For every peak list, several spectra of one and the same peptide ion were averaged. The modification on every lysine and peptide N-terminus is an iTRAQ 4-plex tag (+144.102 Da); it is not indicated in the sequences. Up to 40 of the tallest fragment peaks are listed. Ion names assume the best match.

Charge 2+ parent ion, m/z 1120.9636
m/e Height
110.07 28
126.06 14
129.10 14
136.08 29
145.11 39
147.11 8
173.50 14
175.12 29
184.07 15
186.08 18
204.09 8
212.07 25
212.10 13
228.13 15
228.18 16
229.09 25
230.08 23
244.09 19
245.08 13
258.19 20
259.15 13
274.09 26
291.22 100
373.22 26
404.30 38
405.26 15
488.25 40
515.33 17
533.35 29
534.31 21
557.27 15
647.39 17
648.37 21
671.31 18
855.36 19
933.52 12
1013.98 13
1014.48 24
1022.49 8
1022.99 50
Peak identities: whole tag (145.11), b1 (258.19), y1 (291.22), b2 (373.22), y2 (404.30), b3 (488.25), y3-H2O (515.33), y3 (533.35), b4-H3PO4 (557.27), y4 (648.37), b5-H3PO4 (671.31)
Best candidate: IDDS[Phospho]NSDS[Phospho]NNNIDELK (confidence 45%) / IDDS[Phospho]NS[Phospho]DSNNNIDELK (confidence 40%) / IDDSNS[Phospho]DS[Phospho]NNNIDELK (confidence 15%)
Localization is not certain.

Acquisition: Sample from Plasmodium falciparum. Precursors were fragmented using HCD.